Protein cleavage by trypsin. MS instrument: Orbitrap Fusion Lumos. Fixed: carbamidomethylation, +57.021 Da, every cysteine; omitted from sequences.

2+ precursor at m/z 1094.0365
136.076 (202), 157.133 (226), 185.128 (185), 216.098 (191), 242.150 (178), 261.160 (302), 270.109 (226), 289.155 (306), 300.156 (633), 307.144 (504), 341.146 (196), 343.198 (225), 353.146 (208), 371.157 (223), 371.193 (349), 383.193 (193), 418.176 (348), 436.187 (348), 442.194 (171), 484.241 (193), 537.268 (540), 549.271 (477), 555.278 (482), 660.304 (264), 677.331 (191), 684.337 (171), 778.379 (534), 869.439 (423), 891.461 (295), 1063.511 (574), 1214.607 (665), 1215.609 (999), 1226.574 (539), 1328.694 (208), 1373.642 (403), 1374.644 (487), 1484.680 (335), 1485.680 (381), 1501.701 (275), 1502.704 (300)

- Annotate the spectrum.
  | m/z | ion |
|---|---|
| 136.076 | imm Y |
| 157.133 | a2 |
| 185.128 | b2 |
| 242.150 | int(IQ) |
| 300.156 | b3 |
| 307.144 | y2 |
| 343.198 | a4 |
| 371.193 | b4 |
| 418.176 | y3-H2O |
| 436.187 | y3 |
| 549.271 | y4 |
| 555.278 | b6-H2O |
| 660.304 | y5-NH3 |
| 677.331 | y5 |
| 778.379 | y6 |
| 891.461 | y7 |
| 1063.511 | y9 |
| 1226.574 | y10 |
| 1373.642 | y11 |
| 1374.644 | y11 13C |
| 1484.680 | y12-NH3 |
| 1485.680 | y12-NH3 13C |
| 1501.701 | y12 |
| 1502.704 | y12 13C |

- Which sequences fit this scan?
  AIDATTIQFYGDITQIECK
How sure: near certain, 99%

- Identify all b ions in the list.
  b2, b3 and b4.